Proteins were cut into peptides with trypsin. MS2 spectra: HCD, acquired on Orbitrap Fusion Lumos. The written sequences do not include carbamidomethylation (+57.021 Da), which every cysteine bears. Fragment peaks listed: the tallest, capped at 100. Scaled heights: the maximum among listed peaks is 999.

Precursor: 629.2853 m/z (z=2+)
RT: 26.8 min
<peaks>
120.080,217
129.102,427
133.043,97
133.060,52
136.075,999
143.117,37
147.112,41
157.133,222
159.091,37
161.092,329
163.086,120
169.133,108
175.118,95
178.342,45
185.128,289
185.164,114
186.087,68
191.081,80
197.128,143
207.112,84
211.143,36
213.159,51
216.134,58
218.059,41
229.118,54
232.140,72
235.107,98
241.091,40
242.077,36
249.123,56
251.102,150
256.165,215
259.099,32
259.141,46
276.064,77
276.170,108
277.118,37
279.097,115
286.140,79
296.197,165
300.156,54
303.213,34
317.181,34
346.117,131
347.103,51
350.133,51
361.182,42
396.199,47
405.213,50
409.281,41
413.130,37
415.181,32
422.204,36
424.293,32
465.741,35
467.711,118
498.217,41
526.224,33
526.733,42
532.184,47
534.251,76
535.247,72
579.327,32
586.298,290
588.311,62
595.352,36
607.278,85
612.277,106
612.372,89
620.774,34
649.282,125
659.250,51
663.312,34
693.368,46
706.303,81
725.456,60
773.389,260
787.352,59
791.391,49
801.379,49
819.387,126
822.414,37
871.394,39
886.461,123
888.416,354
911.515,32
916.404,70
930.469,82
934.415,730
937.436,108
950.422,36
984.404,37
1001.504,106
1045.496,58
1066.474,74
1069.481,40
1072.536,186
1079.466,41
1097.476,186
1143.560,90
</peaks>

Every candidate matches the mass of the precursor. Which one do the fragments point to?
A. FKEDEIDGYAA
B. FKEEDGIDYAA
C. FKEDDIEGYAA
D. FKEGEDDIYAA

B

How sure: almost certain, 99%
Assigned peaks: 136.075 = imm(Y); 934.415 = b8; 161.092 = y2; 120.080 = imm(F); 1097.476 = b9; 819.387 = b7; 649.282 = b5; 467.711 = b8++; 276.170 = b2; 706.303 = b6; 286.140 = internal DGI; 534.251 = b4; 916.404 = b8-H2O; 350.133 = internal DYA; 405.213 = b3; 791.391 = a7; 801.379 = b7-H2O; 259.141 = b2-NH3; 1079.466 = b9-H2O; 1069.481 = a9; 620.774 = parent-NH3++; 415.181 = internal EDGI